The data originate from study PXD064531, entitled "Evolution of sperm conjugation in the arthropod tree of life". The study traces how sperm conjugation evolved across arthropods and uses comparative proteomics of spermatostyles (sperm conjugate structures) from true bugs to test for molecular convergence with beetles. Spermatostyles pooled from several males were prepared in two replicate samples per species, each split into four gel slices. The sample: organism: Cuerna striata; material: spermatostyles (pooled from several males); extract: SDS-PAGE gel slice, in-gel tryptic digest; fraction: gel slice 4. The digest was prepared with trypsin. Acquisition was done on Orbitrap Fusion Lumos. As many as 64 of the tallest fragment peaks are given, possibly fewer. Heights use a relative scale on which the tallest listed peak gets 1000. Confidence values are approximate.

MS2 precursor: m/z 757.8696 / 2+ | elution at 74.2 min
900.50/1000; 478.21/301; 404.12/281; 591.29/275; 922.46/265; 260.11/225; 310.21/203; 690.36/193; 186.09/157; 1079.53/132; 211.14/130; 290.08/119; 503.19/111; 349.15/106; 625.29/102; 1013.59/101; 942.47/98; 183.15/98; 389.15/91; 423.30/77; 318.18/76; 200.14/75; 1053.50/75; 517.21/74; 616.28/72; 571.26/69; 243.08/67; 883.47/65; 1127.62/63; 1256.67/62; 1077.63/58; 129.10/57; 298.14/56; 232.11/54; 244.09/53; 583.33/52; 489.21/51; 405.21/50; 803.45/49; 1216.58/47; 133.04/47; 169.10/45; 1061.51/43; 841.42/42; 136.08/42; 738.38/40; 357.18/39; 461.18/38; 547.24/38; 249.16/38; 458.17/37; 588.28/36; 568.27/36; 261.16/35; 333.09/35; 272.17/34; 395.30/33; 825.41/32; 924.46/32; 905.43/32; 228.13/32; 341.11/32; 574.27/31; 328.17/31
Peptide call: GQYLMPSIGYGSNK
Reliability: confident
Not ruled out: -
Modified residues: none
Molecular formula: C67H103N17O21S
Calculated monoisotopic mass: 1513.7235 Da
Precursor error: +0.7 ppm
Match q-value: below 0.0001
Protein: 60S ribosomal protein L32 (g.10922, A0A1B6F243)
Residues whose order the peaks leave open: G1-Q2, G11-S12, N13-K14
Peaks accounted for: 129.10 y1-H2O; 136.08 immonium Y; 186.09 b2; 261.16 y2; 349.15 b3; 405.21 y4; 568.27 y5; 625.29 y6; 738.38 y7; 825.41 y8; 905.43 y9-NH3; 922.46 y9; 1053.50 y10